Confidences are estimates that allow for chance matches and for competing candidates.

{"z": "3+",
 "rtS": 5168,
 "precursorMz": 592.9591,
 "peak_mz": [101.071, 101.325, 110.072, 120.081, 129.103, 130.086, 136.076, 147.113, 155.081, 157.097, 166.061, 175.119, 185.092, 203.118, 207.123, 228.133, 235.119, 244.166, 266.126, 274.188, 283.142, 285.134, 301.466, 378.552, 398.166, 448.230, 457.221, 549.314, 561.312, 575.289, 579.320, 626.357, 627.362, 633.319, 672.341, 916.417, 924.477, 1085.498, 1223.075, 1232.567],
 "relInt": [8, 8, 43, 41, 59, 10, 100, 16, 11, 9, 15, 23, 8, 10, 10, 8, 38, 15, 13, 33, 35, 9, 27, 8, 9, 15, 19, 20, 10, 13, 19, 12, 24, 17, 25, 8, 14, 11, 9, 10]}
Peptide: HQVTLPGQDEPWDVR [0.99]
Mods: none
Intensity explained: 28%
Observed mass: 1775.855 Da
Order taken from the database: H1-Q2, V3-L5, P6-Q8, D9-E10, W12-D13
Explained peaks:
110.072 imm. H
274.188 y2
672.341 y5
175.119 y1
579.320 b5
448.230 b4-18
575.289 y4
266.126 b2
561.312 b5-18
398.166 int PGQD
101.071 imm. Q
916.417 y7

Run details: Sample origin: Sus scrofa domesticus. Proteolysis was carried out with trypsin. For these measurements the instrument was Q Exactive HF and fragmentation was done by HCD.